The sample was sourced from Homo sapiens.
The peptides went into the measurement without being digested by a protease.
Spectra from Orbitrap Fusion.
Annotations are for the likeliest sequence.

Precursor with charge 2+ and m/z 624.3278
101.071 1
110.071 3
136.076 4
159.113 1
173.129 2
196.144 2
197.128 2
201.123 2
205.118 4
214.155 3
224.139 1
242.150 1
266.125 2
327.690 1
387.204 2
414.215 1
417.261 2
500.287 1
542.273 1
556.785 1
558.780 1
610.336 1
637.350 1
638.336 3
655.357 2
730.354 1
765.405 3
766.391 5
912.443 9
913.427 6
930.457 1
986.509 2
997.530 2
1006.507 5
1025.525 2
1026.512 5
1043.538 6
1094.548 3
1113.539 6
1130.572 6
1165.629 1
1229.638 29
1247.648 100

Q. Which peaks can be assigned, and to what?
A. 205.118 [y2 +SV], 730.354 [y6], 1006.507 [y8 +YI], 242.150 [b2 +QL], 655.357 [b5 +YIH], 930.457 [b7 +QM[+15.9949]], 1043.538 [b8 +I], 1130.572 [b9 +S], 224.139 [b2-H2O], 387.204 [b3-H2O], 500.287 [b4-H2O], 637.350 [b5-H2O], 638.336 [b5-NH3], 765.405 [b6-H2O], 766.391 [b6-NH3], 912.443 [b7-H2O], 913.427 [b7-NH3], 1025.525 [b8-H2O], 1026.512 [b8-NH3], 1113.539 [b9-NH3], 556.785 [b9-H2O 2+], 101.071 [a1], 214.155 [a2], 1247.648 [prec], 414.215 [internal-YIH], 542.273 [internal-YIHQ], 110.071 [Imm-H], 136.076 [Imm-Y]

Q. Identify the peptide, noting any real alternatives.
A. QLYIHQM[+15.9949]ISV
Chance of being right: 99%

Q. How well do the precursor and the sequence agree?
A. Taking 624.3263 as the calculated m/z, the error equals +2.4 ppm.